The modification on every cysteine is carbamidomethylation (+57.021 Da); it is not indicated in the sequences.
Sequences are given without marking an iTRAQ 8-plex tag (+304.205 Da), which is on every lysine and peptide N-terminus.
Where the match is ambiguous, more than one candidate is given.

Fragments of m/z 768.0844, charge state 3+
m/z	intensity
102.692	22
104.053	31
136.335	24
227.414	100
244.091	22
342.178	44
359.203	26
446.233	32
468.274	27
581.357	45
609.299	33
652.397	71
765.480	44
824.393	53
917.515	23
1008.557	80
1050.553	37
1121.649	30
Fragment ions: 359.20 -> y3, 446.23 -> y4, 609.30 -> y5, 824.39 -> y7, 1050.55 -> y9, 468.27 -> b1, 581.36 -> b2, 652.40 -> b3, 765.48 -> b4, 1008.56 -> b6, 1121.65 -> b7, 342.18 -> y3-NH3, 244.09 -> int QD, 104.05 -> M immonium
Proposed peptide: YLALQDLMLLSQYSPSR
Assignment confidence: 0.99
Theoretical neutral mass: 2301.2346 Da; Precursor mass error: -1.4 ppm; Matched intensity: 77%; Neutral mass: 2301.231 Da; Stretches of unproven order: Q5-D6, S11-Q12, P15-R17

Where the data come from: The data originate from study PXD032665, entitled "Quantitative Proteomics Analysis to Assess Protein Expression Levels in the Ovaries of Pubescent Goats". Organism of origin: Capra hircus. Conditions of this sample: strain: Anhui white goat; material: ovary; itraq mix: prepubertal and pubertal ovaries. Protease: trypsin. The spectra were recorded on Q Exactive HF.